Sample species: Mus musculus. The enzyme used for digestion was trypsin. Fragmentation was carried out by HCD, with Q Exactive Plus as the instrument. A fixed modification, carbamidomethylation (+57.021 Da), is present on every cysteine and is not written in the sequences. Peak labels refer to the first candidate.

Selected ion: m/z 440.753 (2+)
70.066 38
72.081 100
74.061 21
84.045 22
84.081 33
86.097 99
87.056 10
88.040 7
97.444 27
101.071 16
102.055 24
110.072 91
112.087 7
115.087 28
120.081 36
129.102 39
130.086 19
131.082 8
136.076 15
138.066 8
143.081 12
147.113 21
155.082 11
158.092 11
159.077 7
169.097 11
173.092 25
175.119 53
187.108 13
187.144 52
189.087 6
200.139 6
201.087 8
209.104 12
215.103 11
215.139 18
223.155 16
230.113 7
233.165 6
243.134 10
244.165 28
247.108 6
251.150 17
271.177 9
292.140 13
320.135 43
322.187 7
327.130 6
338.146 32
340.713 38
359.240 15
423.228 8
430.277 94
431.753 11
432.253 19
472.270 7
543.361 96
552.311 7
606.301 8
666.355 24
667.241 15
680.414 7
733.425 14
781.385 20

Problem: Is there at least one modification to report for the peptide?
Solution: No, none to report.

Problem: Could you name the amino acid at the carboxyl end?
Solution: R = arginine.

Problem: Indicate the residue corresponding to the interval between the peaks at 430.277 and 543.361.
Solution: That is a gap of 113.084, so it matches leucine or isoleucine (L/I) (residue mass 113.084).

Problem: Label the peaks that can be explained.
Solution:
y1: 175.119
y3: 359.240
y4: 430.277
y5: 543.361
y6: 680.414
y6++: 340.713
b2: 201.087
b3: 338.146
y1-NH3: 158.092
y2-NH3: 271.177
b3-H2O: 320.135
a1: 102.055
a2: 173.092
internal AA-CO: 115.087
internal AA: 143.081
internal AH: 209.104
internal HL-CO: 223.155
internal HL: 251.150
internal AHL: 322.187
imm(E-H2O): 84.045
imm(L/I): 86.097
imm(H): 110.072
imm(R-NH3): 112.087

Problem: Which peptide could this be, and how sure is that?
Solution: EAHLAALR (confidence 0.99)

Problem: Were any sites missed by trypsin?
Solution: There are none.